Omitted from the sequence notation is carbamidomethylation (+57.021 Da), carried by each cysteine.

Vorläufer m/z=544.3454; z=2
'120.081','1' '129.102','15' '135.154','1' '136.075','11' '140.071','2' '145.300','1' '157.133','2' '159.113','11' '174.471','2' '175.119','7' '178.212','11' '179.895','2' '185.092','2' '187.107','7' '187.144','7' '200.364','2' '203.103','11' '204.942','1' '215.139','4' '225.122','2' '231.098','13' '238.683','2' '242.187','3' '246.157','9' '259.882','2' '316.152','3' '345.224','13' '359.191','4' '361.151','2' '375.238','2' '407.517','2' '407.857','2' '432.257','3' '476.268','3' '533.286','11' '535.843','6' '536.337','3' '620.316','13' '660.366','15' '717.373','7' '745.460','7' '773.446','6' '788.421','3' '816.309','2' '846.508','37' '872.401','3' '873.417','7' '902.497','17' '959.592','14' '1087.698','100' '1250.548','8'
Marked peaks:
mz,ion
175.119,y1
242.187,b2
375.238,y3
432.257,y4
745.460,y7
846.508,y8
959.592,y9
Peptide matches:
- KLTSLIGLSR, probability 99%
Elemental formula: C48H90N14O14; Explained intensity: 17%; Order not fixed by the main ion series: S4-I6, L8-S9

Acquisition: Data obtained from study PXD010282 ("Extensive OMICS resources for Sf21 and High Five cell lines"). Species listed for the study: Spodoptera frugiperda and Trichoplusia ni. The sample: strain: High Five; material: cells; extract: tryptic peptides, high pH reversed-phase prefractionated; method: MaxQuant Andromeda peak list, HCD FTMS. Enzyme: trypsin. Where isotope peaks gave a fragment's charge, it was converted to its singly charged m/z.